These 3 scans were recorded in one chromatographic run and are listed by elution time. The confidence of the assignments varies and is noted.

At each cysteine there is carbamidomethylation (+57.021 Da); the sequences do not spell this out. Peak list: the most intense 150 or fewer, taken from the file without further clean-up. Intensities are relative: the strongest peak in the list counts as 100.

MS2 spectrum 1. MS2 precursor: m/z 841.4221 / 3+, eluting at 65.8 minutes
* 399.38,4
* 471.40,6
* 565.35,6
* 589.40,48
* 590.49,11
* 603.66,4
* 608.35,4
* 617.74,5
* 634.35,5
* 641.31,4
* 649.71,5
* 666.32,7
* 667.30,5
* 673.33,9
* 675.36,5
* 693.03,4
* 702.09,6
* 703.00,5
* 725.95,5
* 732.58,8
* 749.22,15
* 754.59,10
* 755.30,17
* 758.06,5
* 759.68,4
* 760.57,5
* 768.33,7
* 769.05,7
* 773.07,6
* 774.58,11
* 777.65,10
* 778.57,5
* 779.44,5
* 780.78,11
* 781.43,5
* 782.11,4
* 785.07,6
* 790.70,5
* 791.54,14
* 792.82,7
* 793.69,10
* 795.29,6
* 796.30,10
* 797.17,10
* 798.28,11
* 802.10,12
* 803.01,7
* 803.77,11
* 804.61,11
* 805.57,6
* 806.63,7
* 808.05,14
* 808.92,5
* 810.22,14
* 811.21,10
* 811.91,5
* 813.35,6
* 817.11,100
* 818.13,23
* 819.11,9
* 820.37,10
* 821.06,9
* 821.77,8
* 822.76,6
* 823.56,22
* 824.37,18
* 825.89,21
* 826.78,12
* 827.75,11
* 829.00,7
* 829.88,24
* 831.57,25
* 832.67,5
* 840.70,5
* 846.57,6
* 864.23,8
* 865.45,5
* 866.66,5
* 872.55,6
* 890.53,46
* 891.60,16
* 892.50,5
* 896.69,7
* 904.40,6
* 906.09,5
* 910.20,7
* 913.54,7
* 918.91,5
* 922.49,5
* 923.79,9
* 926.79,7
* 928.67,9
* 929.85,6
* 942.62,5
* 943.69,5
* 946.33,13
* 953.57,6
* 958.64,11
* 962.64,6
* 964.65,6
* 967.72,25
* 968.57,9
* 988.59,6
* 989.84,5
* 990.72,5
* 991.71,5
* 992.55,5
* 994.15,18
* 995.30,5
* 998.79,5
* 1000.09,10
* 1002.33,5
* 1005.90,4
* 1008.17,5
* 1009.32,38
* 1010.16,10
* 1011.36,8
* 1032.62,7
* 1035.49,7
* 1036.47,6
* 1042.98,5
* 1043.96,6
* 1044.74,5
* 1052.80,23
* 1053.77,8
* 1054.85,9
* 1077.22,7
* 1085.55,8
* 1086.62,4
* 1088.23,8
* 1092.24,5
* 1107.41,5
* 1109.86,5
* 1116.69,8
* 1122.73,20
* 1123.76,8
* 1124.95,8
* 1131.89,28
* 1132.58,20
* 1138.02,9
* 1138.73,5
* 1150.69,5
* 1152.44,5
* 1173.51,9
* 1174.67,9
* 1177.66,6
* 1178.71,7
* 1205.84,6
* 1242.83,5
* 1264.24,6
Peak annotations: 589.40 (y5), 791.54 (y7), 890.53 (y8), 796.30 (y15²⁺), 1009.32 (y19²⁺), 1052.80 (y20²⁺), 1131.89 (y22²⁺), 817.11 (b16²⁺), 967.72 (b19²⁺), 1174.67 (b23²⁺), 808.05 (b16-H2O²⁺), 958.64 (b19-H2O²⁺), 590.49 (y5+i), 891.60 (y8+i)
Top candidate: LFSASPQSLPPVSPADVSDSLLTR + a potassium ion in place of a proton (+37.956 Da) (site open), 40%

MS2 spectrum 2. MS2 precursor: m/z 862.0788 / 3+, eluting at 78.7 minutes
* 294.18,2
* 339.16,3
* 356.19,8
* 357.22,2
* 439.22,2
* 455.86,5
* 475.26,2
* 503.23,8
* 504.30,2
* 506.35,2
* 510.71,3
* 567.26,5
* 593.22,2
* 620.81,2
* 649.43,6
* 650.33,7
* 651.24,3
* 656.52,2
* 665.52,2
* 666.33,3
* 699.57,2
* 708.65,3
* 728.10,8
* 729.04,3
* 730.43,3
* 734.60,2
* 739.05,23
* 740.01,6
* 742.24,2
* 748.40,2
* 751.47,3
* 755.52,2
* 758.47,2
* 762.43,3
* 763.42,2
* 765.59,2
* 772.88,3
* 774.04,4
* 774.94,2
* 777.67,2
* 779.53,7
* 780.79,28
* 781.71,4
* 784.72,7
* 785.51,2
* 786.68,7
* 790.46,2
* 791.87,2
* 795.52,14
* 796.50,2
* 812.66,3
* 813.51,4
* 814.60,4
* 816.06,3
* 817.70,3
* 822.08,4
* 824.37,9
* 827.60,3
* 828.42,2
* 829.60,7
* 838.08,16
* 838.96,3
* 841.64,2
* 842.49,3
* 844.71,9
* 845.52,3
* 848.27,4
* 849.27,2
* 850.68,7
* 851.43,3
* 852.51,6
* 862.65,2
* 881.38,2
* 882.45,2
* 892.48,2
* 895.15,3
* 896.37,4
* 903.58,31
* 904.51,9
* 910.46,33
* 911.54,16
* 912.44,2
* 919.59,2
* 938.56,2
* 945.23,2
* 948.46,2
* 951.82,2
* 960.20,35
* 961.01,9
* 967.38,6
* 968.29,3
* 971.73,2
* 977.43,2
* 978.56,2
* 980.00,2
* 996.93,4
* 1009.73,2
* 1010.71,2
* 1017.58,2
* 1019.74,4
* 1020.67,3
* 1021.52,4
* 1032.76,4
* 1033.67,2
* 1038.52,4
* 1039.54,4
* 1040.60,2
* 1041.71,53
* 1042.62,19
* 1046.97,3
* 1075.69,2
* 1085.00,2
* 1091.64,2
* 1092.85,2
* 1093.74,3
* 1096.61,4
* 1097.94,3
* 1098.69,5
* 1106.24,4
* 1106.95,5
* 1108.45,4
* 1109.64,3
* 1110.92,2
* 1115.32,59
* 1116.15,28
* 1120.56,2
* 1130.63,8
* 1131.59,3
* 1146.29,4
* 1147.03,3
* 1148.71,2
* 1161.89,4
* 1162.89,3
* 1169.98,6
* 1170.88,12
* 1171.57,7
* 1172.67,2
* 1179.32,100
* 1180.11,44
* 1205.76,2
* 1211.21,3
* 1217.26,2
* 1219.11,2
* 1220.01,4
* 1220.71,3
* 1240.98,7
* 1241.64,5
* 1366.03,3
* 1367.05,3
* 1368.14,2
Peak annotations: 294.18 (y2), 650.33 (y6), 813.51 (y7), 910.46 (y8), 1038.52 (y9), 903.58 (y16²⁺), 960.20 (y17²⁺), 1041.71 (y18²⁺), 1115.32 (y19²⁺), 1179.32 (y20²⁺), 356.19 (b3), 503.23 (b4), 666.33 (b5), 779.53 (b6), 1017.58 (b8), 1130.63 (b9), 838.08 (b14²⁺), 795.52 (y7-H2O), 1170.88 (y20-NH3²⁺), 357.22 (b3+i), 504.30 (b4+i), 651.24 (y6+i), 796.50 (y7-H2O+i), 911.54 (y8+i), 1131.59 (b9+i)
Top candidate: NIQFYISELPTSMQPYGPMAFK plus a sodium ion in place of a proton (+21.982 Da), site not determined, 90%

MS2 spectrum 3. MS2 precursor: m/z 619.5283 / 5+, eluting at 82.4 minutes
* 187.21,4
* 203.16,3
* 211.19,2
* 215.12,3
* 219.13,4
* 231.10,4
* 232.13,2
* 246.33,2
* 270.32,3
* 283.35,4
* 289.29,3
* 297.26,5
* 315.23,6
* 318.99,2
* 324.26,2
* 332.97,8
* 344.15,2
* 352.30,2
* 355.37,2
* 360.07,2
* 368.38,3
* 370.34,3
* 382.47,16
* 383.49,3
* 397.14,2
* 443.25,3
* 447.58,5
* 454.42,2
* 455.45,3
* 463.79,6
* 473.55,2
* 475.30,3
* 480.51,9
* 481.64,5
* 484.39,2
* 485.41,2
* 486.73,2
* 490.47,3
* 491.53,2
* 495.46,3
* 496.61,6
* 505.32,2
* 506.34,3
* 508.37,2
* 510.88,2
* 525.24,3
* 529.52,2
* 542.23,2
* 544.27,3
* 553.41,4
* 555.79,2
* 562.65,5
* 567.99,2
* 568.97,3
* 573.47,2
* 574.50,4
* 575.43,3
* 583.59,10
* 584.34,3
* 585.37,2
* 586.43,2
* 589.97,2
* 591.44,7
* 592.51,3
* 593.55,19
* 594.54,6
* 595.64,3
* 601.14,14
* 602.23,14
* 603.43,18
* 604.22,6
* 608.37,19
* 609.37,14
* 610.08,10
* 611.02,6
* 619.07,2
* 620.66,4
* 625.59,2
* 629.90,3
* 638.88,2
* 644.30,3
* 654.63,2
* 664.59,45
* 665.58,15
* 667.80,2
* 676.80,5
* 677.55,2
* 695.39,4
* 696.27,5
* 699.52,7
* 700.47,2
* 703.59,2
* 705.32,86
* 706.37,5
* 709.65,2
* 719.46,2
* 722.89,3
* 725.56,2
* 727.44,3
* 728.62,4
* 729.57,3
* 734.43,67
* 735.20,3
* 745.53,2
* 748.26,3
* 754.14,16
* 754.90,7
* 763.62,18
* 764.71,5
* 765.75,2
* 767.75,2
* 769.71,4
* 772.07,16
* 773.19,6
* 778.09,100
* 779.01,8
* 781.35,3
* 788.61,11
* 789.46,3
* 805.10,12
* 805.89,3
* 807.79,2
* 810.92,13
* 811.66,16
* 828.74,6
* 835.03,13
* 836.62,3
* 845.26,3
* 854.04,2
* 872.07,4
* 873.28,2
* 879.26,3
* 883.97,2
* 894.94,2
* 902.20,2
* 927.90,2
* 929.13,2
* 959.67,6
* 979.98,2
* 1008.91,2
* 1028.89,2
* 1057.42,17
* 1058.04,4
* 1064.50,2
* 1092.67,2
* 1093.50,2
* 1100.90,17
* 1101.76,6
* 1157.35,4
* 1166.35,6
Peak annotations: none made
Top candidate: unassigned

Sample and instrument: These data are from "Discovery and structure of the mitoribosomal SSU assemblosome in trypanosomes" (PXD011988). Taxon: Trypanosoma brucei brucei TREU927. Affinity-purified small subunit assembly intermediate of the Trypanosoma brucei mitochondrial ribosome was analysed by LC-MS/MS to inventory mitoribosomal proteins and maturation factors. The inventory supported a cryo-EM structure. No comparison groups are designed. The sample: strain: TREU927; material: affinity-purified mitoribosomal small subunit assembly intermediate. Enzyme: trypsin. Run on LTQ Orbitrap Elite. Fragment tolerance: 0.5 m/z.